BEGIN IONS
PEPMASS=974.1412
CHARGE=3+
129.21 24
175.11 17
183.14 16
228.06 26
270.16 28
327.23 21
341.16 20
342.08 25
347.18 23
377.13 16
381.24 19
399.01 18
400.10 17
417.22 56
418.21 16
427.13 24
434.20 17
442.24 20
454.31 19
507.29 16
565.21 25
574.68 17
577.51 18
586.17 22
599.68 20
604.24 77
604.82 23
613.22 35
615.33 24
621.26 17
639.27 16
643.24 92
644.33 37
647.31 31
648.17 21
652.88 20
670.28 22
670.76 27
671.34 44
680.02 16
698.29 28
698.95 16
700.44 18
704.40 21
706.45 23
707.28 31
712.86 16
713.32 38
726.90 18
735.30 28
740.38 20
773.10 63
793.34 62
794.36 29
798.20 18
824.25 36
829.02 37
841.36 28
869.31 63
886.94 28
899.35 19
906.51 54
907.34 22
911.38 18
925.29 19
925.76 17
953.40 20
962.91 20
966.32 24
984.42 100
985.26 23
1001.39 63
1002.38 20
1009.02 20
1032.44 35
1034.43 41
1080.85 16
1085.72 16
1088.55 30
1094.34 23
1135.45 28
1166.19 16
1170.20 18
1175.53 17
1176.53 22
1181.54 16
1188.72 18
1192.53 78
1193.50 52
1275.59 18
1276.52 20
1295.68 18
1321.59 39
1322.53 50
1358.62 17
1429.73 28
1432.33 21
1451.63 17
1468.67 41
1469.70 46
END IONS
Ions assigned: 175.11 = y1 +R; 417.22 = y4 +NGA; 793.34 = y7 +NFD; 906.51 = y8 +L; 1034.43 = y9 +Q; 1135.45 = y10 +T; 1192.53 = y11 +G; 1321.59 = y12 +E; 1468.67 = y13 +F; 735.30 = y13++; 270.16 = b2 +LR; 643.24 = b5 +DEE; 740.38 = b6 +P; 869.31 = b7 +E; 984.42 = b8 +D; 613.22 = b10++ +KL; 670.28 = b11++ +N; 726.90 = b12++ +I; 1175.53 = y11-NH3; 1451.63 = y13-NH3; 615.33 = a5; 841.36 = a7; 418.21 = y4 isotope; 644.33 = b5 isotope; 794.36 = y7 isotope; 907.34 = y8 isotope; 985.26 = b8 isotope; 1193.50 = y11 isotope; 1469.70 = y13 isotope
Peptide call: LRDEEPEDKLNIFEGTQLNFDNGAR - 99%
Mods: none
Elemental formula: C125H194N36O45
Calculated mass: 2919.3999 Da
Share of listed intensity explained: 40%
Backbone bonds with an ion: 16 of 24
Taxon: Trichodesmium erythraeum
Precursor neutral mass: 2919.402 Da
Order not fixed by the main ion series: L1-R2, D3-E5, K9-L10, N19-D21, N22-A24

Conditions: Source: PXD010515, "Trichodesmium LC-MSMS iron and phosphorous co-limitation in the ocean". The biological material was derived from Trichodesmium erythraeum IMS101. Conditions of this sample: strain: IMS101. The peptides come from proteins digested with trypsin. Which instrument? Orbitrap Fusion. MS2 resolution: low (0.5 m/z tolerance).